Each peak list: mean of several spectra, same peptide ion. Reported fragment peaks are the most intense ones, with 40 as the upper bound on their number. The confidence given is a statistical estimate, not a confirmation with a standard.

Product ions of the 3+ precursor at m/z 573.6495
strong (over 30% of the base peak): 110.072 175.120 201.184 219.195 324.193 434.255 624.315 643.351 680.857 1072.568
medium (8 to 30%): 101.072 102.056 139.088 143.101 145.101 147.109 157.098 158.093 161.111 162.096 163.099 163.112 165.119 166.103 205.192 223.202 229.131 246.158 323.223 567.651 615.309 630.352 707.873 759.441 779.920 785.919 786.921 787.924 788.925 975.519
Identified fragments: y_1 = 175.120, b_9²⁺ = 624.315, b_1 = 434.255, y_12²⁺ = 643.351, y_10 = 1072.568, b_10²⁺ = 680.857, b_3²⁺ = 324.193, y_7 = 759.441, b_3-NH3 = 630.352, y_1-NH3 = 158.093, y_2-NH3 = 229.131, Imm-E = 102.056, b_9-H2O²⁺ = 615.309, y_9 = 975.519, y_2 = 246.158, parent-H2O³⁺ = 567.651
Potential peptides:
* [iTRAQ8plex]-EGRPSEGETLIAR, 99%
Molecular formula: C65[13C]7H123N22[15N]O25 | Monoisotopic mass: 1717.9266 Da | Cleavages seen: 8 of 12 | Organism: Escherichia coli | Residues whose order the peaks leave open: G2-R3, S5-E6, G7-T9

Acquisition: Sample from Escherichia coli. Fragmented by HCD.